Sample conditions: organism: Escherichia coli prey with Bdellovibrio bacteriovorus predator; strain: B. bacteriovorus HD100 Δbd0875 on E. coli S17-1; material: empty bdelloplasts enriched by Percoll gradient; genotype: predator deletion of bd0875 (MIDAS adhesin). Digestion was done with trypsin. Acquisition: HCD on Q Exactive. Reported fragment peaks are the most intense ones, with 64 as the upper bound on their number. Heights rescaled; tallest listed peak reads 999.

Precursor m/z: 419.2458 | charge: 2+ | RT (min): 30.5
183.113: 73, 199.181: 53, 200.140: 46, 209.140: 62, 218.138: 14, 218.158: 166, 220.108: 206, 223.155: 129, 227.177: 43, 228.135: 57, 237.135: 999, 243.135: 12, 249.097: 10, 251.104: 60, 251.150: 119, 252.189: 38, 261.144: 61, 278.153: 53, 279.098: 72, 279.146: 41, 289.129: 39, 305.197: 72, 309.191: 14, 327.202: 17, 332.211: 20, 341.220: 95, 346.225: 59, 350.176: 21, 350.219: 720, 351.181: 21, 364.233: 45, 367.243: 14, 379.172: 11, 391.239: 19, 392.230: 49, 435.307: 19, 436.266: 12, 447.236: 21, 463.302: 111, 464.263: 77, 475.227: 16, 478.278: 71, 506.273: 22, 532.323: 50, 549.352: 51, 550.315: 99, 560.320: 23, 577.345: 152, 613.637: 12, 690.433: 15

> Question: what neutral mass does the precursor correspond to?
Mass (neutral) 836.477 Da, computed as (m/z − 1.00728) × 2.

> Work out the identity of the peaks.
- y2 +LE, 261.14
- b2 +VH, 237.14
- b3 +I, 350.22
- b4 +I, 463.30
- b5 +N, 577.35
- b6 +L, 690.43
- y2-H2O, 243.14
- b3-H2O, 332.21
- b5-NH3, 560.32
- a2, 209.14
- a4, 435.31
- a5, 549.35
- int. II-CO, 199.18
- int. IN-CO, 200.14
- int. HI-CO, 223.16
- int. II, 227.18
- int. IN, 228.14
- int. HI, 251.15
- int. IIN, 341.22
- int. HII, 364.23
- int. HIIN, 478.28

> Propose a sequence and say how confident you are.
VHIINLE (95%)

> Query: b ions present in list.
b2, b3, b4, b5 and b6.

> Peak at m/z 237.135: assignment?
m/z 237.135 is assigned as b2, that is, the first 2 residues (VH), charge 1+.

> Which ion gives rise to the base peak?
The ion b2 accounts for m/z 237.135: the first 2 residues (VH), charge 1+.